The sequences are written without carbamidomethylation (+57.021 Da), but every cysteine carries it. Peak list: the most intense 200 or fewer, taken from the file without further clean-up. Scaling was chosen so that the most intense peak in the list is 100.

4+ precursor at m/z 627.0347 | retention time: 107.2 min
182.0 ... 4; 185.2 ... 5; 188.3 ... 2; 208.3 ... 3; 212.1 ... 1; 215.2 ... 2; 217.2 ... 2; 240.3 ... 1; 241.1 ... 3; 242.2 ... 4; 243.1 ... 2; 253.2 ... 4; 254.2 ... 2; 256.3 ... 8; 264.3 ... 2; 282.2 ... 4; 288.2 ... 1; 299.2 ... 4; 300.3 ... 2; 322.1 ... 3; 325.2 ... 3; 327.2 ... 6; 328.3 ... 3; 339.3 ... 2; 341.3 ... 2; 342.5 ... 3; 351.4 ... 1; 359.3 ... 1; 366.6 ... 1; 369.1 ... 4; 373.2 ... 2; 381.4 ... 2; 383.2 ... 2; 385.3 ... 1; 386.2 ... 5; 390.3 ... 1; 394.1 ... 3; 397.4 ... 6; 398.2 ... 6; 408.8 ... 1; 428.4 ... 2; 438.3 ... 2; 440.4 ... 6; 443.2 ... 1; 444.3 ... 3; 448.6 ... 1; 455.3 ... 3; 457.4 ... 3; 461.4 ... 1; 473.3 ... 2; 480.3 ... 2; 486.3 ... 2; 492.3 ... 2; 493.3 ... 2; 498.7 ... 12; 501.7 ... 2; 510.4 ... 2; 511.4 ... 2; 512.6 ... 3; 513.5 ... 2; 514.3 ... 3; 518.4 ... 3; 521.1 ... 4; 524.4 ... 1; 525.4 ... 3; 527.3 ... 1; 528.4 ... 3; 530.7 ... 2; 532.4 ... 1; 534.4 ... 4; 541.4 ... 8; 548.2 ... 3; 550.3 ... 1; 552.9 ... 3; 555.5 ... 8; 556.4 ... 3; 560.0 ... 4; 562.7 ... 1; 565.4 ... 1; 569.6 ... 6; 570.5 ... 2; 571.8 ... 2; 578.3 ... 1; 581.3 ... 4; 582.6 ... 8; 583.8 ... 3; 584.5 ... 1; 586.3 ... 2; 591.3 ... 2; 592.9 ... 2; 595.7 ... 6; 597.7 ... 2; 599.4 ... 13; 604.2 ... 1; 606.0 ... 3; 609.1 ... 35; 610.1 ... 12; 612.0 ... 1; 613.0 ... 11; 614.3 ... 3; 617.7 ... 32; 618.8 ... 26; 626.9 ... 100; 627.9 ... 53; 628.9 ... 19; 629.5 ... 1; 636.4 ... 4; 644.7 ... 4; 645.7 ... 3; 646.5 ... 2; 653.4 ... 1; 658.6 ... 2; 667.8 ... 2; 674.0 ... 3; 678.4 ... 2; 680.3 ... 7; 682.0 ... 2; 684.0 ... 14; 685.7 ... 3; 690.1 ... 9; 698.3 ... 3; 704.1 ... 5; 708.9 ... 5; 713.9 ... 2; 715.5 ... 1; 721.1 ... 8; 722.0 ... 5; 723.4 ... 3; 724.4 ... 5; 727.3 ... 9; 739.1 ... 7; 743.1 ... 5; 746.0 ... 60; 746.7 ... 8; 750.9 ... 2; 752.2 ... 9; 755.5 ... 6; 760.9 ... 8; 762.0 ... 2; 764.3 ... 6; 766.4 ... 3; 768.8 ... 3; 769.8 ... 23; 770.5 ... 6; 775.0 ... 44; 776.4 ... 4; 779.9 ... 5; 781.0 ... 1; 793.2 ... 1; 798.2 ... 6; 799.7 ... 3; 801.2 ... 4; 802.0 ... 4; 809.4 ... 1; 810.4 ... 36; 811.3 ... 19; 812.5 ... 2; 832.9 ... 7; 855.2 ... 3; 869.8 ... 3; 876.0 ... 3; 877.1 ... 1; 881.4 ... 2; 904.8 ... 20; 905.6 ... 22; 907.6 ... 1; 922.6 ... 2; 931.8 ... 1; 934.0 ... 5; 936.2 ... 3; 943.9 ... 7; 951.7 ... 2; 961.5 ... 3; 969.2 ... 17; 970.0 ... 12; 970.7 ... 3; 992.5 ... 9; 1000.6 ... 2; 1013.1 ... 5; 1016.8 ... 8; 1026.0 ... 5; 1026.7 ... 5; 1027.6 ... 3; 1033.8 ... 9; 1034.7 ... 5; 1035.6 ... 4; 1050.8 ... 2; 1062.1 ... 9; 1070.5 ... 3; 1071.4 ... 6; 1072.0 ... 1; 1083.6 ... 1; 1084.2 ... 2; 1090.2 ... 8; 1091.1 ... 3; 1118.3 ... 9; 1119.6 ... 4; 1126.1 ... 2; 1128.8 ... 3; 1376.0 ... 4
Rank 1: LAAALEEGMEELMVHTM[+15.9949]TAVSAY plus a sodium ion in place of a proton (+21.982 Da), site not determined - 80% or LAAALEEGMEELM[+15.9949]VHTMTAVSAY plus a sodium ion in place of a proton (+21.982 Da), site not determined - 10% or anything else - 10%
Positional isomers that this scan does not fully resolve.
Protein: RESC1/2 CYTH-like domain-containing protein (28H13.250, Q586X1)
Species: Trypanosoma brucei
Precursor neutral mass: 2504.110 Da
Fragment annotation for the leading candidate:
| m/z | ion |
|---|---|
| 182.0 | y1 |
| 498.7 | y9++ |
| 746.0 | y13++ |
| 810.4 | y14++ |
| 904.8 | y16++ |
| 969.2 | y17++ |
| 1090.2 | y19++ |
| 185.2 | b2 |
| 256.3 | b3 |
| 327.2 | b4 |
| 440.4 | b5 |
| 698.3 | b7 |
| 680.3 | b7-H2O |
| 1118.3 | b21-H2O++ |
| 541.4 | a6 |
| 1033.8 | y18++ or b19++ |

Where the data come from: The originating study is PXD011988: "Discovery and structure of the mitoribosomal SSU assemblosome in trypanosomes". Source organism: Trypanosoma brucei brucei TREU927. The proteins underwent trypsin digestion. The experiment used LTQ Orbitrap Elite as its mass spectrometer. Fragments were measured at unit resolution, so match them within 0.5 m/z.